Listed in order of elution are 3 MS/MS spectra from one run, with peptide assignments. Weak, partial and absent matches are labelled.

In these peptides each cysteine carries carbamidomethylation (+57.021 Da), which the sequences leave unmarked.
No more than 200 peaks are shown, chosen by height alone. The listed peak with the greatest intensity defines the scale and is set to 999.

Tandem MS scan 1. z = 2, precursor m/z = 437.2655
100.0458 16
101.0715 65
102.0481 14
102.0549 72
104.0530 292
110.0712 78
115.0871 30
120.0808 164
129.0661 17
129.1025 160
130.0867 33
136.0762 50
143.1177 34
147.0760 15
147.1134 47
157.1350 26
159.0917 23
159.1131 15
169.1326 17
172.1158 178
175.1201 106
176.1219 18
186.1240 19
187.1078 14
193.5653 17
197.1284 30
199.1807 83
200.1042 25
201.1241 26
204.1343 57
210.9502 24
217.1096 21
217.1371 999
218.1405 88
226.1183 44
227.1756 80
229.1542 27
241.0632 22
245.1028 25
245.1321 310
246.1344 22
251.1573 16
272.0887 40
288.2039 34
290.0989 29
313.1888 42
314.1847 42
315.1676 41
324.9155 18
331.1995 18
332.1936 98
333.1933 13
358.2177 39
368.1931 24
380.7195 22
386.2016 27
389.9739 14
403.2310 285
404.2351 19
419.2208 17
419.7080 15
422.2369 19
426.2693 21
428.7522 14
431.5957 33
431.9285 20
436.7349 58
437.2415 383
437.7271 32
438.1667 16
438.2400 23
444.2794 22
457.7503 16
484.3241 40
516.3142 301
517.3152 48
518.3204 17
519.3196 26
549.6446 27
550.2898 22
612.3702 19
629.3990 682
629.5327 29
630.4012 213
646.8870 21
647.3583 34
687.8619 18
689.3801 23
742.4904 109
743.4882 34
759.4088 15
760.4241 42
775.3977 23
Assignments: imm(Q) at 101.0715, imm(M) at 104.0530, y1-H2O at 129.1025, y1-NH3 at 130.0867, y1 at 147.1134, y2-H2O at 186.1240, y2-NH3 at 187.1078, internal-II-CO at 199.1807, internal-AQ at 200.1042, y2 at 204.1343, a2 at 217.1371, a2 isotope at 218.1405, internal-II at 227.1756, b2 at 245.1321, b2 isotope at 246.1344, internal-IAQ at 313.1888, y3-H2O at 314.1847, y3-NH3 at 315.1676, y3 at 332.1936, y3 isotope at 333.1933, b3 at 358.2177, y4-NH3 at 386.2016, y4 at 403.2310, y4 isotope at 404.2351, internal-IIAQ at 426.2693, precursor-NH3^2+ at 428.7522, y5 at 516.3142, y5 isotope at 517.3152, y5 2nd isotope at 518.3204, y6-NH3 at 612.3702, y6 at 629.3990, y6 isotope at 630.4012, y7 at 742.4904, y7 isotope at 743.4882
Putative peptide: MIIIAQGK (0.99)
Calculated mass: 872.5154 Da
Cleavages seen: 7 of 7
Observed mass: 872.516 Da

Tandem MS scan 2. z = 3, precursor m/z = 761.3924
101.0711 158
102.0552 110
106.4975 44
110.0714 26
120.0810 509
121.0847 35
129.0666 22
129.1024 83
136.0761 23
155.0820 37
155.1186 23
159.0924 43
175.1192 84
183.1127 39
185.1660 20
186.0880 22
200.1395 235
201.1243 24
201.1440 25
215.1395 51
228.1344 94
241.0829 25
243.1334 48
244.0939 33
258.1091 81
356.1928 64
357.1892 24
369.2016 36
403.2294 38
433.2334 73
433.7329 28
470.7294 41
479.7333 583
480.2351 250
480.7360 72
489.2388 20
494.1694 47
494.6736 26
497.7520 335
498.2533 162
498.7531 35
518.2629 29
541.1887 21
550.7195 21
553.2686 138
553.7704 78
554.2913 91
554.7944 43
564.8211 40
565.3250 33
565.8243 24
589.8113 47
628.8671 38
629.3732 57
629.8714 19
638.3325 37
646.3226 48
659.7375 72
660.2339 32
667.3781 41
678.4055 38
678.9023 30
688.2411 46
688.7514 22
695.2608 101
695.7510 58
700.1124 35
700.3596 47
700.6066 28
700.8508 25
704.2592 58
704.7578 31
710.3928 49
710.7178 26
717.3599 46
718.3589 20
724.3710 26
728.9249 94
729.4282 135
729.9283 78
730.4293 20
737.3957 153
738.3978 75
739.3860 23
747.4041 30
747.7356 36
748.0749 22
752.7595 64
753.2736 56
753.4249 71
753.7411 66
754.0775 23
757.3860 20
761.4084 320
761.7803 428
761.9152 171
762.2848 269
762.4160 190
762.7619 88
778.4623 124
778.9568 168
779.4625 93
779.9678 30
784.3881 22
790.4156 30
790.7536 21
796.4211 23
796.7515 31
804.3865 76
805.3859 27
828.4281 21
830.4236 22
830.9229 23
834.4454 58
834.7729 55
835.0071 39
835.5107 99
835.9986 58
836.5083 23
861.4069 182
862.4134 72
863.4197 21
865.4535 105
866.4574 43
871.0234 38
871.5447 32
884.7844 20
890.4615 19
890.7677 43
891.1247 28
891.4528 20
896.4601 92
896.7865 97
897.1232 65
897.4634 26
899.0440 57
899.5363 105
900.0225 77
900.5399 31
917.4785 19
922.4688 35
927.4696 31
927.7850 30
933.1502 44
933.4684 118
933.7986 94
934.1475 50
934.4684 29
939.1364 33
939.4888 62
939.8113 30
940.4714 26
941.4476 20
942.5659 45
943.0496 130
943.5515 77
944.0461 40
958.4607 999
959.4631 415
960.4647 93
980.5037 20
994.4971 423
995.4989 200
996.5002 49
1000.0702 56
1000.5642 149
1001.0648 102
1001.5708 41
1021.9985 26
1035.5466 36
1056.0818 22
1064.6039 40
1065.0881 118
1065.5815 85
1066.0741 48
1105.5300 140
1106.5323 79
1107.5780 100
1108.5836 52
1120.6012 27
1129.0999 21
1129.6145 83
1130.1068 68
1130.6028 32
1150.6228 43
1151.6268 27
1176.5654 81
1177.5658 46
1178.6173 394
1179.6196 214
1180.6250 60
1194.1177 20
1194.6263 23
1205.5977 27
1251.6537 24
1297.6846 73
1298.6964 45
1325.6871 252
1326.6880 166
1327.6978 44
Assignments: a1 at 101.0711, imm(E) at 102.0552, imm(F) at 120.0810, imm(F) isotope at 121.0847, y1 at 175.1192, internal-QVQ at 356.1928, b6-NH3^2+ at 369.2016, y3 at 403.2294, b7-NH3^2+ at 433.2334, b7-NH3^2+ isotope at 433.7329, y9-H2O^2+ at 470.7294, y9^2+ at 479.7333, y9^2+ isotope at 480.2351, y9^2+ 2nd isotope at 480.7360, y4 at 518.2629, y10^2+ at 553.2686, y10^2+ isotope at 553.7704, b5-NH3 at 638.3325, y5 at 646.3226, y13^2+ at 700.8508, y6 at 717.3599, y6 isotope at 718.3589, b6-NH3 at 737.3957, b6-NH3 isotope at 738.3978, y7 at 804.3865, y7 isotope at 805.3859, y8 at 861.4069, y8 isotope at 862.4134, y8 2nd isotope at 863.4197, b7-NH3 at 865.4535, b7-NH3 isotope at 866.4574, b17^2+ at 940.4714, y9 at 958.4607, y9 isotope at 959.4631, y9 2nd isotope at 960.4647, y10 at 1105.5300, y10 isotope at 1106.5323, y11 at 1176.5654, y11 isotope at 1177.5658
Putative peptide: QIERQVQE[Dehydrated]LAFPGSAQDVER (0.75) or another sequence or form (0.25)
Observed mass: 2281.155 Da

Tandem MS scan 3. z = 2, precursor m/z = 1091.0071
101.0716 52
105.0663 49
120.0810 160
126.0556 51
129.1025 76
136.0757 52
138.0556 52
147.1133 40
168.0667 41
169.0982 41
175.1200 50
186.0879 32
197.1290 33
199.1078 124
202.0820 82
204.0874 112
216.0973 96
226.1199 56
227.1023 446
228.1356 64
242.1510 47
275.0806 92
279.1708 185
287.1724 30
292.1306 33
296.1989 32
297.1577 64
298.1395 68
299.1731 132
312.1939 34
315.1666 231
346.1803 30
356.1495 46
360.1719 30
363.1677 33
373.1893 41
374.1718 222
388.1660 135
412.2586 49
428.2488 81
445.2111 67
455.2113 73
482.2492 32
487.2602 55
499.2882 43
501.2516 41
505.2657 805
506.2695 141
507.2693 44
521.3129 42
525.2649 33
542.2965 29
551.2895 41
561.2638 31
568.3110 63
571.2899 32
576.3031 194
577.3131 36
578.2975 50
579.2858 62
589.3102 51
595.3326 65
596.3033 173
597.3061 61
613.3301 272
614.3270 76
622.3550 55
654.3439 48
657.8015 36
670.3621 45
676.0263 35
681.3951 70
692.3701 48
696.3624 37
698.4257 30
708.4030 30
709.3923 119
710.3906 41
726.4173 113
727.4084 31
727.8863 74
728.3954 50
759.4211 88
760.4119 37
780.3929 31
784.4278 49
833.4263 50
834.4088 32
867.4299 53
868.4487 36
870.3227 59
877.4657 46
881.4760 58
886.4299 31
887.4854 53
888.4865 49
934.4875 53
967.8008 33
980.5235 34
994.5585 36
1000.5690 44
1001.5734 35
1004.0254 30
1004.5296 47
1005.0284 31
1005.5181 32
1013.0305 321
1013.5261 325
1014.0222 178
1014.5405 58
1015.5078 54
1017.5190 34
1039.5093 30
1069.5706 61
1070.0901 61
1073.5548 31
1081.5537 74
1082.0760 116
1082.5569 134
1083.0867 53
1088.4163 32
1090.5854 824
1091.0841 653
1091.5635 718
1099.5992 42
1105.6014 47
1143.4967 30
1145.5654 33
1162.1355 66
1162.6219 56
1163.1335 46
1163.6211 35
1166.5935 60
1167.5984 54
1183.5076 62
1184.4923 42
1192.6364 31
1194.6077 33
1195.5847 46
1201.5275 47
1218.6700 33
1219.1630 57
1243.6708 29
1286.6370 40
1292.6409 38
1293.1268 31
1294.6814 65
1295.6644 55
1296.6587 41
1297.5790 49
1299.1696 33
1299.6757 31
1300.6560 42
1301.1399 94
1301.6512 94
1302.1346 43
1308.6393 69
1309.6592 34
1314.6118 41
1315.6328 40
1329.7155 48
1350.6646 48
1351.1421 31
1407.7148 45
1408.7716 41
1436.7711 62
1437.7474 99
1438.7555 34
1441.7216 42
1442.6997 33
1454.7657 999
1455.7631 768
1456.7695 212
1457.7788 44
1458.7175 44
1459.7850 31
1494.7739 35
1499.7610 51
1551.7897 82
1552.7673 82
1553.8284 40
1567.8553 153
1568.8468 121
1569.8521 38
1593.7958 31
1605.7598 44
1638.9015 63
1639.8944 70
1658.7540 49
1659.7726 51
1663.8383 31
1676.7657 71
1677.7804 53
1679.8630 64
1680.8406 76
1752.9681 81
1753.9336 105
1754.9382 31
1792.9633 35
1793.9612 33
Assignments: a1 at 101.0716, imm(F) at 120.0810, y2 at 279.1708, y4-H2O at 487.2602, y4 at 505.2657, y4 isotope at 506.2695, y4 2nd isotope at 507.2693, y5 at 576.3031, y7 at 780.3929, y8 at 867.4299, b7-NH3 at 870.3227, y9 at 980.5235, b10 at 1088.4163, y11-H2O at 1162.6219, y11-H2O isotope at 1163.6211, b11-H2O at 1183.5076, b11-NH3 at 1184.4923, y13 at 1294.6814, b12-NH3 at 1297.5790, b12 at 1314.6118, b16-H2O at 1658.7540, b16 at 1676.7657, b16 isotope at 1677.7804
Putative peptide: QQEEENEGGSILSGFAPEFL (0.65) or another sequence or form (0.35)
Observed mass: 2180.000 Da

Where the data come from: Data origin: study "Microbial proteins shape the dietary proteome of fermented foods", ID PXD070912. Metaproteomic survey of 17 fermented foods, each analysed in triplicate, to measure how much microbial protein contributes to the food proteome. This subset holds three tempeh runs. Conditions of this sample: material: tempeh; extract: SDS lysate, S-Trap tryptic peptides. The protease here was trypsin. Instrument: Orbitrap Exploris 480 (fragmentation by HCD).